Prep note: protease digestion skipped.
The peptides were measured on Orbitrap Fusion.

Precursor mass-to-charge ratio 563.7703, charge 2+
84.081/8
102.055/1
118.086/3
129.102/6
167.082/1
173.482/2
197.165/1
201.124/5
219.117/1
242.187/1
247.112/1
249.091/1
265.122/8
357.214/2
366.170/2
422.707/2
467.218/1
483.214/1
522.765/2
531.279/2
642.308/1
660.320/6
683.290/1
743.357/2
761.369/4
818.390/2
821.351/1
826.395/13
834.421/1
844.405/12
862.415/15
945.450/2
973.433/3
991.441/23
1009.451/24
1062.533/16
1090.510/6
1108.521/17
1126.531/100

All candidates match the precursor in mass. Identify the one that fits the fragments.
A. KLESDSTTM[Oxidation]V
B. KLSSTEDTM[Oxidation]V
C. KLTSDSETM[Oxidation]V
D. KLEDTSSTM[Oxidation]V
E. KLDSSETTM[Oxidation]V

Answer: E
Matched fragment ions of the b and y series: 9 for A, 7 for B, 7 for C, 7 for D and 12 for E.

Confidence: almost certain, 99%
Fragment assignments: 84.08 [immonium K-NH3]; 102.06 [immonium E]; 118.09 [y1]; 201.12 [y2-CH4SO]; 242.19 [b2]; 247.11 [y2-H2O]; 265.12 [y2]; 357.21 [b3]; 366.17 [y3]; 422.71 [b8-H2O^2+]; 467.22 [y4]; 531.28 [b5]; 642.31 [b6-H2O]; 660.32 [b6]; 683.29 [y6]; 743.36 [b7-H2O]; 761.37 [b7]; 821.35 [y8-CH4SO]; 834.42 [a8]; 844.41 [b8-H2O]; 862.42 [b8]; 945.45 [b9-CH4SO]; 991.44 [b9-H2O]; 1009.45 [b9]; 1126.53 [p]